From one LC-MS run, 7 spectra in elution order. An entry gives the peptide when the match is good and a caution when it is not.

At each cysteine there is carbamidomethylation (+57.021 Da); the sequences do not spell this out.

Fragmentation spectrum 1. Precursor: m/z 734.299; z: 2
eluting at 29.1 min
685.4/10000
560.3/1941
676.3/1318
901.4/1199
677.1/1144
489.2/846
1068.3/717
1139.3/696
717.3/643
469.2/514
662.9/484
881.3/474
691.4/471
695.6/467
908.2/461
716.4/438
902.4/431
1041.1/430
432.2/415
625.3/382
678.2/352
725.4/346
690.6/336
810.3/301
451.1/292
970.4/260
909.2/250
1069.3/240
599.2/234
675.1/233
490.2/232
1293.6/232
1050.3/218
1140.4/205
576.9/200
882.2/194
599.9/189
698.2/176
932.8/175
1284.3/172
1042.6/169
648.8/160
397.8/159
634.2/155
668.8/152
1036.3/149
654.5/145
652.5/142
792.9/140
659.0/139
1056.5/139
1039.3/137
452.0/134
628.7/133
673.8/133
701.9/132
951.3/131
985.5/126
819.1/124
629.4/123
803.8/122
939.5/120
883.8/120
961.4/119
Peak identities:
- 432.2: y3
- 489.2: y4
- 560.3: y5
- 901.4: y8
- 451.1: y8++
- 1068.3: y9
- 1139.3: y10
- 908.2: b8
- 1293.6: b12
- 970.4: y9-H3PO4
- 1050.3: y9-H2O
- 469.2: b5-H3PO4
- 810.3: b8-H3PO4
- 881.3: b9-H3PO4
- 685.4: prec-H3PO4++
- 725.4: prec-H2O++
- 490.2: y4 iso1
- 882.2: b9-H3PO4 iso1
- 902.4: y8 iso1
- 909.2: b8 iso1
- 1069.3: y9 iso1
- 1140.4: y10 iso1
Match: LSQAS(ph)PEDAGPCR (99%)

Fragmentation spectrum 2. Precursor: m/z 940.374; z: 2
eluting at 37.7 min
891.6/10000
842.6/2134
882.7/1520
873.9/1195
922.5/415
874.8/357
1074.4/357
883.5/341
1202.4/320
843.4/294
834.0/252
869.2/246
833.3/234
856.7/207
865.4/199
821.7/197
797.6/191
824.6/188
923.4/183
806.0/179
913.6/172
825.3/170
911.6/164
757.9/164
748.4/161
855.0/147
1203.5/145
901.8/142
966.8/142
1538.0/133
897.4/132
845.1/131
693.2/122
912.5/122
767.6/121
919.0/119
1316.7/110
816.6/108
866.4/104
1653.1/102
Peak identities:
- 1074.4: y10
- 1202.4: y11
- 856.7: y15++
- 891.6: prec-H3PO4++
- 1203.5: y11 iso1
Match: S(ph)TES(ph)IKSAASETYMSK (60%); or S(ph)T(ph)ESIKSAASETYMSK (15%); or ST(ph)ES(ph)IKSAASETYMSK (5%)
Positional isomers that this scan does not fully resolve.

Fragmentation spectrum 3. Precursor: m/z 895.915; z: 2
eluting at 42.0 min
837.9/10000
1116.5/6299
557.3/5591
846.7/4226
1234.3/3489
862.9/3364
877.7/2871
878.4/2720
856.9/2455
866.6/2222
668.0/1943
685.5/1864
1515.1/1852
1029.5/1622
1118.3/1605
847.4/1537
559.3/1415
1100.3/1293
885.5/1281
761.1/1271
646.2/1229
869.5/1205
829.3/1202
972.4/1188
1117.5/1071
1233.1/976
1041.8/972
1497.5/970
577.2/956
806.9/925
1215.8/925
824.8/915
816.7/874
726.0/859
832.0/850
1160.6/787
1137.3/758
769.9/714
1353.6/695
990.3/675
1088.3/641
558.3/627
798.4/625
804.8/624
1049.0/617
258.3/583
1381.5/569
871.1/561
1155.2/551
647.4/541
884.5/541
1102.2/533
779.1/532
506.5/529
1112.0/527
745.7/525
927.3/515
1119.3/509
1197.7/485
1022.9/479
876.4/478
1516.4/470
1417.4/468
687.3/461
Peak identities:
- 557.3: y5
- 685.5: y6
- 798.4: y7
- 885.5: y8
- 1029.5: y10
- 1116.5: y11
- 559.3: y11++
- 1215.8: y12
- 779.1: y15++
- 1234.3: b12
- 258.3: y2-H2O
- 1197.7: y12-H2O
- 769.9: y15-H2O++
- 577.2: b6-H3PO4
- 1088.3: b11-H2O
- 878.4: a9
- 846.7: prec-H3PO4++
- 558.3: y5 iso1
- 1117.5: y11 iso1
Match: FSS(ph)SSVSGSSLQPALEK (45%); or FS(ph)SSSVSGSSLQPALEK (25%); or FSSS(ph)SVSGSSLQPALEK (15%); or FSSSS(ph)VSGSSLQPALEK (10%)
Positional isomers that this scan does not fully resolve.

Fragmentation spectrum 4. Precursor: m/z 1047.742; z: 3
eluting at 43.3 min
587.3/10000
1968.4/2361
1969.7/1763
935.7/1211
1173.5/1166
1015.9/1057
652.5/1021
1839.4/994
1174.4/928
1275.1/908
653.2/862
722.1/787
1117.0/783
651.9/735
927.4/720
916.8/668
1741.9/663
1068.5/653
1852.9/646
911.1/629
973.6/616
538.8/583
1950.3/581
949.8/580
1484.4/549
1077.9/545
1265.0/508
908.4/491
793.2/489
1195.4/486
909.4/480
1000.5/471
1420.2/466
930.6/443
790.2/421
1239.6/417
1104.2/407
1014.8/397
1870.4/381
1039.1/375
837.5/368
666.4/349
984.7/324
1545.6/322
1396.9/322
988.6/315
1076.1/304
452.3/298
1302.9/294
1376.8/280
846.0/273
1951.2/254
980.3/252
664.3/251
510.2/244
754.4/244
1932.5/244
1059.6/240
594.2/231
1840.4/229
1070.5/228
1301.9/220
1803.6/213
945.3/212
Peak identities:
- 722.1: y7
- 908.4: y9
- 1076.1: y11
- 538.8: y11++
- 1173.5: y12
- 587.3: y12++
- 945.3: y18++
- 1239.6: y24++
- 1396.9: y27++
- 793.2: b7
- 1195.4: b11
- 1839.4: b17
- 1968.4: b18
- 1302.9: b25++
- 911.1: b17-H2O++
- 1870.4: b18-H3PO4
- 935.7: b18-H3PO4++
- 1174.4: y12 iso1
- 1840.4: b17 iso1
Match: NYAGEEEEEGSGS(ph)SEGFEPPAADGQFSGAR (45%); or NYAGEEEEEGSGSS(ph)EGFEPPAADGQFSGAR (45%)
Positional isomers that this scan does not fully resolve.

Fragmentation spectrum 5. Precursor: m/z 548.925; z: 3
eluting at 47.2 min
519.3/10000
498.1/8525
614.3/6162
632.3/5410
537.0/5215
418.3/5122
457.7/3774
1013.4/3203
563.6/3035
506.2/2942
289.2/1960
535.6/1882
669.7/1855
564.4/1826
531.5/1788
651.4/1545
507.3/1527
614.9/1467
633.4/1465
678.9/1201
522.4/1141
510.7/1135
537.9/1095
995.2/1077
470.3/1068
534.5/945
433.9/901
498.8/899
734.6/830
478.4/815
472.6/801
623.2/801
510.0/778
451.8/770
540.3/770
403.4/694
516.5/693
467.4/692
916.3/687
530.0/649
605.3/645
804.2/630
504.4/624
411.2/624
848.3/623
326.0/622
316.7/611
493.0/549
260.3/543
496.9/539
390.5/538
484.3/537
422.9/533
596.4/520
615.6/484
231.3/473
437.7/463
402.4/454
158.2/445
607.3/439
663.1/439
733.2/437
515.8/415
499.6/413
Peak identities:
- 289.2: y2
- 418.3: y3
- 519.3: y4
- 260.3: y4++
- 632.3: y5
- 316.7: y5++
- 390.5: y6++
- 326.0: b3
- 522.4: b5
- 623.2: b6
- 433.9: b9++
- 1013.4: b10
- 563.6: b11++
- 614.3: b12++
- 678.9: b13++
- 651.4: y12-H2O++
- 596.4: b7-H3PO4
- 669.7: b13-H2O++
- 633.4: y5 iso1
Match: ASS(ph)PVTAATFITENR (75%); or AS(ph)SPVTAATFITENR (20%)
Positional isomers that this scan does not fully resolve.

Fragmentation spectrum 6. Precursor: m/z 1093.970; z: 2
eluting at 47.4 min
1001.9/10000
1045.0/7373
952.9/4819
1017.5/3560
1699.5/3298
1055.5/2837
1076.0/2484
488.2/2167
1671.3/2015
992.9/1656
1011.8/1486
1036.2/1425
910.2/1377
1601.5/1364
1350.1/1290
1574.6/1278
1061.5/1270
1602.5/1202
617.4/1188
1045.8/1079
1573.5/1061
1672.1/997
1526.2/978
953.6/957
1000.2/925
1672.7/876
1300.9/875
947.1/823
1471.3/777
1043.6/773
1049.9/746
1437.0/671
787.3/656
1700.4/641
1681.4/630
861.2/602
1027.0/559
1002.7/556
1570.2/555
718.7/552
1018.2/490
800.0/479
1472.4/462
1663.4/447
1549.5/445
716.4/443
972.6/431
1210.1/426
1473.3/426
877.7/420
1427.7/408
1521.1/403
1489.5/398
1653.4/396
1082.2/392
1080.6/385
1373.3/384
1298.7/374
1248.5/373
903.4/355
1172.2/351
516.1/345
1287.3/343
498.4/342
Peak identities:
- 488.2: y4
- 617.4: y5
- 716.4: y6
- 1574.6: y13
- 910.2: y15++
- 953.6: y16++
- 1001.9: y17++
- 516.1: b5
- 1699.5: b15
- 1573.5: y14-H3PO4
- 787.3: y14-H3PO4++
- 952.9: y17-H3PO4++
- 992.9: y17-H2O++
- 498.4: b5-H2O
- 1601.5: b15-H3PO4
- 1045.0: prec-H3PO4++
- 1602.5: b15-H3PO4 iso1
- 1700.4: b15 iso1
Match: ALPSFPTSECVS(ph)DVEPDTR (50%); or ALPSFPTS(ph)ECVSDVEPDTR (40%); or ALPSFPT(ph)SECVSDVEPDTR (5%)
Positional isomers that this scan does not fully resolve.

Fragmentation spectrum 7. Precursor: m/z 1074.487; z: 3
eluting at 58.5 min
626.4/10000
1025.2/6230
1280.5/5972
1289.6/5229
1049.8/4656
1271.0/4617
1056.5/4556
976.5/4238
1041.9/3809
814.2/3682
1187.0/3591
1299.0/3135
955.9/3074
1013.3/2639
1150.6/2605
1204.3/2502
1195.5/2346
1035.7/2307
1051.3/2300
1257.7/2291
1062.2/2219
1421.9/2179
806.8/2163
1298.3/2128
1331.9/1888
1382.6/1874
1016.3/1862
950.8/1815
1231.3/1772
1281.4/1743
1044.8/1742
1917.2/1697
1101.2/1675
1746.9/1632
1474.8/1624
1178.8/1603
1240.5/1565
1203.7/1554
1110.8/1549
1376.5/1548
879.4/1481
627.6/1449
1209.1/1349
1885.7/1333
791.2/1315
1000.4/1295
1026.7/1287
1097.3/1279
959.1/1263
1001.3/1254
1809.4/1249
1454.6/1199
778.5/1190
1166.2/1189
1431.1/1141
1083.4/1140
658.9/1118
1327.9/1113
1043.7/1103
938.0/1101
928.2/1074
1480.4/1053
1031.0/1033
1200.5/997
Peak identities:
- 626.4: y6
- 814.2: y8
- 1000.4: y9
- 1376.5: y23++
- 1299.0: b22++
- 1431.1: b25++
- 1474.8: b26++
- 1195.5: b20-H2O++
- 1289.6: b22-H2O++
- 1271.0: y22-H3PO4++ or y21++
- 1454.6: b13 or y25++
- 1041.9: prec-H3PO4+++
- 627.6: y6 iso1
Match: ELAGVLPQVHGS(ph)WES(ph)LNEDWSTPPASVR (40%); or ELAGVLPQVHGSWES(ph)LNEDWST(ph)PPASVR (15%); or ELAGVLPQVHGS(ph)WESLNEDWST(ph)PPASVR (10%); or ELAGVLPQVHGSWES(ph)LNEDWS(ph)TPPASVR (10%)
Positional isomers that this scan does not fully resolve.

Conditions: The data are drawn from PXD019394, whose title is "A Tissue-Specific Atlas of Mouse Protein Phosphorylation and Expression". Organism of origin: Mus musculus. Tissue protein extracts separated by SDS-PAGE (65 µg), gel slices digested in-gel with trypsin; phosphopeptides enriched by SCX fractionation and IMAC; LC-MS/MS on LTQ-Velos-Orbitrap. Experimental condition: run type: fraction series; material: testis; extract: phosphopeptides, SCX-IMAC enrichment; fraction: 4. Proteins were digested with trypsin. The experiment used CID for fragmentation. Low-resolution MS/MS; allow 0.5 m/z on fragment masses.